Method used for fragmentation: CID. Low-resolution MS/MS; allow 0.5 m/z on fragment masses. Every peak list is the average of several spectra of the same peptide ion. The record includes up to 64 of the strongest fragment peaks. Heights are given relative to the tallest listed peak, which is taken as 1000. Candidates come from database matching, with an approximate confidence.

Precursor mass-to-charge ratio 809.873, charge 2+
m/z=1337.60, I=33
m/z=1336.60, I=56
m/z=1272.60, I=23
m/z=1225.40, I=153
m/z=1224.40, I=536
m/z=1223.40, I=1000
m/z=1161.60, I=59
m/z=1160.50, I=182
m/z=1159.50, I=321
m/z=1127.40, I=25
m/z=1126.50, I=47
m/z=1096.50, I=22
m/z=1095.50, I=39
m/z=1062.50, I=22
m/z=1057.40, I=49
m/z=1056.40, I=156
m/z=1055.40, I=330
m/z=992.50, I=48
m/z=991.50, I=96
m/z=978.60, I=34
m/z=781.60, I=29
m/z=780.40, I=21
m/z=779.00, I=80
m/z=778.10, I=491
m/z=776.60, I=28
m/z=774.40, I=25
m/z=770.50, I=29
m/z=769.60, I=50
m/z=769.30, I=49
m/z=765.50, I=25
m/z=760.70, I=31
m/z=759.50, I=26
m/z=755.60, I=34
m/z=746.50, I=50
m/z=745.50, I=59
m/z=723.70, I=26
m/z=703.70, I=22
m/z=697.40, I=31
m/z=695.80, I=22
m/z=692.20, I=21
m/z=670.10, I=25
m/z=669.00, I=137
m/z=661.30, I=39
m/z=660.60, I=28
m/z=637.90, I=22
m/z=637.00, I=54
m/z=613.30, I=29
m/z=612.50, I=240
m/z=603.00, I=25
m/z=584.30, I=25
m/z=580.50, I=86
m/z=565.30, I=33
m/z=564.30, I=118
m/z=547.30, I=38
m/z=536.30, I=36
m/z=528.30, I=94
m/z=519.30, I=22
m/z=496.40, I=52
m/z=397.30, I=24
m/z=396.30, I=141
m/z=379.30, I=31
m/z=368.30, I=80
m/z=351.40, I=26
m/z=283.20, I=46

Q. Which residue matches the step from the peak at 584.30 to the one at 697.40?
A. The observed gap, 113.10, agrees with the residue mass of leucine or isoleucine (L/I), 113.08.

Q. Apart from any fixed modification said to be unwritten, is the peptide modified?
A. Yes, record oxidation on M9, oxidation on M11 and oxidation on M12.

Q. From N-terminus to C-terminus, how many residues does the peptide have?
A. 14 amino acid residues.

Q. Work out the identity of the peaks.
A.
ion	m/z
y4	584.30
y5	697.40
y8	1055.40
y8²⁺	528.30
y9	1126.50
y10	1223.40
y10²⁺	612.50
y11	1336.60
y11²⁺	669.00
b3	283.20
b4	396.30
b6	564.30
b7	661.30
b4-NH3	379.30
b6-NH3	547.30
a4	368.30
a6	536.30
b4+i	397.30
b6+i	565.30
y8+i	1056.40
y9+i	1127.40
y10+i	1224.40
y11+i	1337.60

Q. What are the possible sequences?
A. GPQLPAPNM[+15.9949]LM[+15.9949]M[+15.9949]DR 99%

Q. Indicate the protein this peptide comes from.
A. 3-hydroxydecanoyl-[acyl-carrier-protein] dehydratase (fabA, P0A6Q3), residues 26 to 39.

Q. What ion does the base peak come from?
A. The signal at m/z 1223.40 corresponds to y10, namely the last 10 residues (PAPNMLMMDR), charge 1+.